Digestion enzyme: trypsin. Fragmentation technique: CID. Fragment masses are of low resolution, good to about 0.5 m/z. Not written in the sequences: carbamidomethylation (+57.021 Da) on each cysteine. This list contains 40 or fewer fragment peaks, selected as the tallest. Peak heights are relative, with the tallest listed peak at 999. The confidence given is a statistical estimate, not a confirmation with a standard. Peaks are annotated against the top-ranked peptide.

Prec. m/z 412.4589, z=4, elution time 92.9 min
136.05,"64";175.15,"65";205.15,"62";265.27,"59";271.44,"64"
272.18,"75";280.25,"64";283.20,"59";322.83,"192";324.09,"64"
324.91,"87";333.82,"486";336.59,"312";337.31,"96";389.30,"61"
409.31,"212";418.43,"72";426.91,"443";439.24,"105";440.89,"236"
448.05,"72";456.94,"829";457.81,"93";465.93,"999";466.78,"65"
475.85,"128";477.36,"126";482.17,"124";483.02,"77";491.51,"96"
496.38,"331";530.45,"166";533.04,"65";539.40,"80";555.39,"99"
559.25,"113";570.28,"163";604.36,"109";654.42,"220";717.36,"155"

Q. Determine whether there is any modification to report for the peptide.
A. None.

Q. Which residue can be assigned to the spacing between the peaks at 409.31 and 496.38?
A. Observed 87.07, residue mass 87.03, matched to serine (S).

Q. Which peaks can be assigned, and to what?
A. 175.15 -> y1 +R | 409.31 -> y3 +PH | 496.38 -> y4 +S | 333.82 -> y6^2 +GL | 465.93 -> y8^2 +YT | 539.40 -> y9^2 +F | 205.15 -> b2 +GF | 570.28 -> b5 +HDI | 717.36 -> b6 +F | 440.89 -> b7^2 +Y | 491.51 -> b8^2 +T | 324.09 -> b3-18 | 439.24 -> b4-18 | 456.94 -> y8-18^2 or b4 | 136.05 -> Y immonium

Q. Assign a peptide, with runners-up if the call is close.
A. GFHDIFYTGLSPHR (secure, 99%)

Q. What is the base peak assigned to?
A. The m/z 465.93 peak is y8^2, meaning the last 8 residues (YTGLSPHR), charge 2+.